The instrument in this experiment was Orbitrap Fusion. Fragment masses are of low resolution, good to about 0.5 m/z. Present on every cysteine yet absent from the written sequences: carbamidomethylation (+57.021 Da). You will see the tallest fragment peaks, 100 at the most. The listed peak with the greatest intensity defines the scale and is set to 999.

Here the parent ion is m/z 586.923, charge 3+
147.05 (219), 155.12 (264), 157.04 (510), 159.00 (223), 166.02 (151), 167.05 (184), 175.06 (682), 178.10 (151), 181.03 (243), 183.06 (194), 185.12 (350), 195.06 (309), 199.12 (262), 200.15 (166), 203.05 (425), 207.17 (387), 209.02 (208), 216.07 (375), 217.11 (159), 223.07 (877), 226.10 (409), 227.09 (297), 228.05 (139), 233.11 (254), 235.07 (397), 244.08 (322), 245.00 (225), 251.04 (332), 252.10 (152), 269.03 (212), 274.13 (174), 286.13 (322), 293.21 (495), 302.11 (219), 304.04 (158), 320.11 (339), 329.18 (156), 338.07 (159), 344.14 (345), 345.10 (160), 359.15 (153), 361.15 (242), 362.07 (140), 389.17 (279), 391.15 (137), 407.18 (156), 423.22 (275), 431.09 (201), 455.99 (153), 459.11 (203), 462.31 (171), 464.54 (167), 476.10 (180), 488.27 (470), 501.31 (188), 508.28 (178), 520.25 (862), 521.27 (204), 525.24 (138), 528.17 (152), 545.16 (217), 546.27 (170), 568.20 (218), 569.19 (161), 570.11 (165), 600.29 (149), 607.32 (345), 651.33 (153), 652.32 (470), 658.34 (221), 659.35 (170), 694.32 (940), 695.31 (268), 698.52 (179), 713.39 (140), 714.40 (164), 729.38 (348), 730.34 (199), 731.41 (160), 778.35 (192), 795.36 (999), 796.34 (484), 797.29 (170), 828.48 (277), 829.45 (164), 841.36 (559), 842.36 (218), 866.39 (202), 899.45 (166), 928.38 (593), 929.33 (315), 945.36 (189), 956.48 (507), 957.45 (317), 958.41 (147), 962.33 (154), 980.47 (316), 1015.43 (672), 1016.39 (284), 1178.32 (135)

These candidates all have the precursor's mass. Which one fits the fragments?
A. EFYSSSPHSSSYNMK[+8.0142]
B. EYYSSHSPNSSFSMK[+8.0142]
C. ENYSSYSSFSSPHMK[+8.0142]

The answer is C, ENYSSYSSFSSPHMK[+8.0142].

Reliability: 99%
Labelled peaks:
155.12 y1
216.07 a2
226.10 b2-H2O
244.08 b2
286.13 y2
407.18 b3 or b7-H2O++
423.22 y3
476.10 b4-H2O
508.28 y9++
520.25 y4
521.27 y4 M+1
607.32 y5
694.32 y6
695.31 y6 M+1
841.36 y7
842.36 y7 M+1
928.38 y8
929.33 y8 M+1
1015.43 y9
1016.39 y9 M+1